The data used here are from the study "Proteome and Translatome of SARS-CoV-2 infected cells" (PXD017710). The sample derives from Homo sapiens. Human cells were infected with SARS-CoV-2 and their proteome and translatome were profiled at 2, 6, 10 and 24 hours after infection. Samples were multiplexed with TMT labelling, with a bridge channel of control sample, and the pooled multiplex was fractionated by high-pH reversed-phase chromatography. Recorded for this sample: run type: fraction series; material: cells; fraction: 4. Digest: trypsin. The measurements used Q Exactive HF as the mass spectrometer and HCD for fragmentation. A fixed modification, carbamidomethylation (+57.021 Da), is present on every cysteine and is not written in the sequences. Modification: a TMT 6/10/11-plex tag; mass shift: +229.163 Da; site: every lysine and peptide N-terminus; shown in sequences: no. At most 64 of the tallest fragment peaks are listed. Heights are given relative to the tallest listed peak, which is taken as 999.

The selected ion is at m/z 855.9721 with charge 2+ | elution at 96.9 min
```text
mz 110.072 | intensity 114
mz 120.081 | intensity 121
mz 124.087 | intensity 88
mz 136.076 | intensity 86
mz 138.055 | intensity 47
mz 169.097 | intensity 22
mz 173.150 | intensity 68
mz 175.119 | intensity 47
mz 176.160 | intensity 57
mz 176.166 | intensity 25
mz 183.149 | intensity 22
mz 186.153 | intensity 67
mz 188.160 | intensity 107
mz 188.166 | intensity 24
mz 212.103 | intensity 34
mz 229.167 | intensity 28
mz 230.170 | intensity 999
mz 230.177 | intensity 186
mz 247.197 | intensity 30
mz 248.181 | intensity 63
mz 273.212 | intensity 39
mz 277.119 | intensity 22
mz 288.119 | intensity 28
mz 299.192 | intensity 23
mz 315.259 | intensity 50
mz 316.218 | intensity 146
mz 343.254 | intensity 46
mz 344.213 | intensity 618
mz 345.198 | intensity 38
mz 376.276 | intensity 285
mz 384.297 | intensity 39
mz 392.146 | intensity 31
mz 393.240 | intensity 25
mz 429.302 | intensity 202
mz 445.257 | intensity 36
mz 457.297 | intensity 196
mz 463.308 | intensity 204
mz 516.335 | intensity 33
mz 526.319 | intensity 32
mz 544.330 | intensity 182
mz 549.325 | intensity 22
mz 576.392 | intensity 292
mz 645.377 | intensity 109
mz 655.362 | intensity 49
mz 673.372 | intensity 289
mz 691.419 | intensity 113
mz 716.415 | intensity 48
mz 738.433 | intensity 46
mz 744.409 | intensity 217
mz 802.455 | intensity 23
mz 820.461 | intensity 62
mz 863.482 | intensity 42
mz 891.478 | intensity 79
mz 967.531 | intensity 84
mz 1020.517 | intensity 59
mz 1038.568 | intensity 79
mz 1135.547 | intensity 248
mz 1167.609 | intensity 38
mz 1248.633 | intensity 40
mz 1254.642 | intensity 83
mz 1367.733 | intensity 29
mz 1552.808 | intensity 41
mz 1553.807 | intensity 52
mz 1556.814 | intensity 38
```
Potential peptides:
1) NISEAFEDLSK, probability 99%
Mods: only the fixed ones; Elemental formula: C70[13C]8H125N15[15N]2O25; Calculated monoisotopic mass: 1709.9242 Da; Bonds covered: 10 of 10; Precursor neutral mass: 1709.930 Da
Annotated peaks: 376.276 (y1), 463.308 (y2), 576.392 (y3), 691.419 (y4), 820.461 (y5), 967.531 (y6), 1038.568 (y7), 1167.609 (y8), 1254.642 (y9), 1367.733 (y10), 344.213 (b1), 457.297 (b2), 544.330 (b3), 673.372 (b4), 744.409 (b5), 891.478 (b6), 1020.517 (b7), 1135.547 (b8), 1248.633 (b9), 802.455 (y5-H2O), 526.319 (b3-H2O), 655.362 (b4-H2O), 316.218 (a1), 429.302 (a2), 516.335 (a3), 645.377 (a4), 716.415 (a5), 863.482 (a6), 277.119 (internal FE), 288.119 (internal SEA), 392.146 (internal FED), 120.081 (imm. F), 230.170 (cleaved tag)